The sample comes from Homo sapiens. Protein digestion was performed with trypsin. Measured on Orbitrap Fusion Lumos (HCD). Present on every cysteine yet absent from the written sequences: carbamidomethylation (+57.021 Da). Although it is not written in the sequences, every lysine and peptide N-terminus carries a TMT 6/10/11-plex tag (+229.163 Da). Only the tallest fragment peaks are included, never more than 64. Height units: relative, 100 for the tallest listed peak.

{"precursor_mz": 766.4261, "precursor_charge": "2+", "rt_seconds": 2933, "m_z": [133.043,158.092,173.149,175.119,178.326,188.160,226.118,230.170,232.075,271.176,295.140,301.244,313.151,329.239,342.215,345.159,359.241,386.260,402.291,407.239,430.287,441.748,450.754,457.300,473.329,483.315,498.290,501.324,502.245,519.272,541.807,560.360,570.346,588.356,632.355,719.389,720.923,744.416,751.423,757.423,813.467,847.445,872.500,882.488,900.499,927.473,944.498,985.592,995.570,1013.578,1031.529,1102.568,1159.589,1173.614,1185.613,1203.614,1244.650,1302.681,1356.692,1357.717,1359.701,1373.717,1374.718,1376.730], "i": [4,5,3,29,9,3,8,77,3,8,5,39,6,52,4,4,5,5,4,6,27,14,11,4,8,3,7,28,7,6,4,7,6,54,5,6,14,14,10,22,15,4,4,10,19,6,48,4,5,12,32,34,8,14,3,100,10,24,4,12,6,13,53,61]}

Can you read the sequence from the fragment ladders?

For precursor m/z 766.4261 and charge 2+: neutral mass 1530.838 Da.

Reading the y ions from the C-terminus, with water plus a proton (19.018) as the start:
y1 175.119: +156.101 = R
y3 359.241: +184.122 = a gap that fits A + L/I (order open)
y4 519.272: +160.031 = C(+57.02)
y5 632.355: +113.083 = L/I
y6 719.389: +87.034 = S
y7 847.445: +128.056 = Q
y8 944.498: +97.053 = P
y9 1031.529: +87.031 = S
y10 1102.568: +71.039 = A
y11 1203.614: +101.046 = T
MH+ minus the last y ion: 328.23 = V with the terminal +229.16

With a proton (1.007) as the starting point, the b ladder from the N-terminus reads:
b1 329.239: +328.232 = V with the terminal +229.16
b2 430.287: +101.048 = T
b3 501.324: +71.037 = A
b4 588.356: +87.032 = S
b6 813.467: +225.111 = a gap that fits P + Q (order open)
b7 900.499: +87.032 = S
b8 1013.578: +113.079 = L/I
b9 1173.614: +160.036 = C(+57.02)
b10 1244.650: +71.036 = A
Remaining mass between the last b ion and MH+ - H2O: 269.18 = a gap that fits L/I + R (order open)

From b 1244.650, y 175.119 and the neutral mass: 113.08 = L/I

The match is the peptide VTASPQSLCALR. Its calculated mass is 1530.839 Da. The masses do not tell L from I, so that choice is not read from the ladders.

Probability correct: 99%
Fragment assignments:
- 1203.614: y(11)+
- 230.170: tag ion
- 588.356: b(4)+
- 329.239: b(1)+
- 944.498: y(8)+
- 301.244: a(1)+
- 1102.568: y(10)+
- 1031.529: y(9)+
- 175.119: y(1)+
- 501.324: b(3)+
- 430.287: b(2)+
- 757.423: p-H2O++
- 900.499: b(7)+
- 813.467: b(6)+
- 1173.614: b(9)+
- 1013.578: b(8)+
- 1244.650: b(10)+
- 882.488: b(7)-H2O+
- 473.329: a(3)+
- 226.118: int. PQ
- 271.176: y(2)-NH3+
- 502.245: y(4)-NH3+
- 560.360: a(4)+
- 313.151: int. SPQ
- 570.346: b(4)-H2O+
- 927.473: y(8)-NH3+
- 719.389: y(6)+
- 519.272: y(4)+
- 158.092: y(1)-NH3+
- 295.140: int. SPQ-H2O
- 632.355: y(5)+
- 359.241: y(3)+
- 995.570: b(8)-H2O+
- 345.159: int. LCA
- 985.592: a(8)+
- 402.291: a(2)+
- 847.445: y(7)+
- 342.215: y(3)-NH3+
- 872.500: a(7)+
- 133.043: C(cam) immonium
- 1185.613: y(11)-H2O+
- 483.315: b(3)-H2O+
- 232.075: int. CA